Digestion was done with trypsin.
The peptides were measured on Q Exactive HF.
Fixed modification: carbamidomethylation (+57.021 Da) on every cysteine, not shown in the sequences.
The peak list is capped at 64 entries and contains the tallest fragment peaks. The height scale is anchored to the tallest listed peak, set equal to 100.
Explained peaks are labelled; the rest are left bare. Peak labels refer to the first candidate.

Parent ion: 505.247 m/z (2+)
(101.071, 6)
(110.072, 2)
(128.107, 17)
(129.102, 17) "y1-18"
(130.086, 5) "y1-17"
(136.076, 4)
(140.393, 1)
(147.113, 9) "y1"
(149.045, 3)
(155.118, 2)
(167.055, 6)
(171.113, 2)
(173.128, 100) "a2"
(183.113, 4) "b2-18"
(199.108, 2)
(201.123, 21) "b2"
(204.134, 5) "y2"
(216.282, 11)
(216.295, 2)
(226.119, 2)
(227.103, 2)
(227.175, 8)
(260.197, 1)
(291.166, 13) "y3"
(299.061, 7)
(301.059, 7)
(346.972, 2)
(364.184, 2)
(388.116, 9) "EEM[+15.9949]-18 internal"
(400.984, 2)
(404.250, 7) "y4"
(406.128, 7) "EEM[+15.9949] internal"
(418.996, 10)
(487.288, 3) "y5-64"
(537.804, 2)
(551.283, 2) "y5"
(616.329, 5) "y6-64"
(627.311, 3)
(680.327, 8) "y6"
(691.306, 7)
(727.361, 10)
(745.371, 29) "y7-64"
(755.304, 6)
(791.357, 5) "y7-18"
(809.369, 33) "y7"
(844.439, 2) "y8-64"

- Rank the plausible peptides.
  TVEEM[+15.9949]LSGK
Est. probability: 99%